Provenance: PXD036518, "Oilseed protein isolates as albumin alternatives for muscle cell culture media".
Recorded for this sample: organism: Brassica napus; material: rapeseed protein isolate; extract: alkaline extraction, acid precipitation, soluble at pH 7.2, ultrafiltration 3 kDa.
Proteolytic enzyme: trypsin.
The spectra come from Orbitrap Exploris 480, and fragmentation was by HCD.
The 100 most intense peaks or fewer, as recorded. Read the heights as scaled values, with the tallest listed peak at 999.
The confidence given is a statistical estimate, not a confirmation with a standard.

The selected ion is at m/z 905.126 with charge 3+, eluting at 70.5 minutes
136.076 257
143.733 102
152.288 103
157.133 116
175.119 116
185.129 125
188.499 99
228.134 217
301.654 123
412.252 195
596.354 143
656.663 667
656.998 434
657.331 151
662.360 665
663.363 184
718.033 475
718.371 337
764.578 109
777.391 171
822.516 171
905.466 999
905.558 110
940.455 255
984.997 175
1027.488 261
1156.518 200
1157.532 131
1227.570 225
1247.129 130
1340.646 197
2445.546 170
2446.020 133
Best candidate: GVALAVTDAALDYILAESYDPVYGAR - 90%
PTMs: none
Calculated mass: 2712.3647 Da
Bonds covered: 10 of 25
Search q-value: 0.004
Annotation:
175.119,y1
662.360,y6
777.391,y7
940.455,y8
1027.488,y9
1156.518,y10
1227.570,y11
1340.646,y12
228.134,b3
412.252,b5
984.997,y18-H2O++
157.133,int(AL-CO)
185.129,int(AL)
136.076,imm Y
663.363,y6 iso1